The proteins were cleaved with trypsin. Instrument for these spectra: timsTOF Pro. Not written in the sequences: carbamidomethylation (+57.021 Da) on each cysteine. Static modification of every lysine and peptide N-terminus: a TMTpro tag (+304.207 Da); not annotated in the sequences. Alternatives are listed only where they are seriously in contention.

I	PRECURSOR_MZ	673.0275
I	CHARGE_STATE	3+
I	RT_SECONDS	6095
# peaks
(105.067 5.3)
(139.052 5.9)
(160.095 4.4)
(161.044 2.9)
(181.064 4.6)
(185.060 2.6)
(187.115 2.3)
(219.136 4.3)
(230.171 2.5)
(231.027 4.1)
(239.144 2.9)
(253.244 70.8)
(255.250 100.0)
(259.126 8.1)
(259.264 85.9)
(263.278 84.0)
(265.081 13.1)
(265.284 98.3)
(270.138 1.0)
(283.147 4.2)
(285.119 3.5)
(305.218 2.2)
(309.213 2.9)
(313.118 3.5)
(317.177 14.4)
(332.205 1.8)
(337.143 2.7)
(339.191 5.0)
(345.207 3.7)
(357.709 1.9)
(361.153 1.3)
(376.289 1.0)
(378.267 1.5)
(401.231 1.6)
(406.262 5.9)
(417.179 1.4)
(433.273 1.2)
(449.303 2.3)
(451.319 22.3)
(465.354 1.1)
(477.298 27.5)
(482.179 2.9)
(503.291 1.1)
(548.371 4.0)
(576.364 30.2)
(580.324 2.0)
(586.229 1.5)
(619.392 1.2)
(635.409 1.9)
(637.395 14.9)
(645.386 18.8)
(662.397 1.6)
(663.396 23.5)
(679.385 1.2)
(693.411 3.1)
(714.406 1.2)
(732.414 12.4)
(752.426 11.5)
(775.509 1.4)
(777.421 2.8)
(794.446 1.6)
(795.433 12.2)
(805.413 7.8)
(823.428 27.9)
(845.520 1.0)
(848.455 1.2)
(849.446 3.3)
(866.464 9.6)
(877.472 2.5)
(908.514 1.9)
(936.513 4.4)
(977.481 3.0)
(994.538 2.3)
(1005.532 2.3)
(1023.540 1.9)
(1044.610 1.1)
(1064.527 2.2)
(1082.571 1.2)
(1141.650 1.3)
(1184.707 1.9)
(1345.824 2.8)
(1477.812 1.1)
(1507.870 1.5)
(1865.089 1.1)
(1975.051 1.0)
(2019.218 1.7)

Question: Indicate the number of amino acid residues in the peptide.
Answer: Residues: 12.

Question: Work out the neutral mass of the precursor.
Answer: The m/z less the proton mass (1.00728), all multiplied by 3, is 2016.061 Da.

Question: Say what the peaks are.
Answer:
- b3+, 576.36
- b5+, 823.43
- b2+, 477.30
- b4+, 663.40
- y1+, 451.32
- b4-H2O+, 645.39
- y2+, 637.40
- a5+, 795.43
- y3+, 752.43
- y4+, 866.46
- b5-H2O+, 805.41
- b1+, 406.26
- b6+, 936.51
- a3+, 548.37
- y4-NH3+, 849.45
- a2+, 449.30
- y5+, 994.54
- b7-H2O+, 1005.53
- y6-NH3+, 1064.53
- a6+, 908.51
- b7+, 1023.54
- a1+, 378.27
- internal SCL, 361.15
- y4-H2O+, 848.46

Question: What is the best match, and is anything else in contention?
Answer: TAVSCLSQNDWK, probability 99%

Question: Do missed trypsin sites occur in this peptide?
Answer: Missed cleavages: none.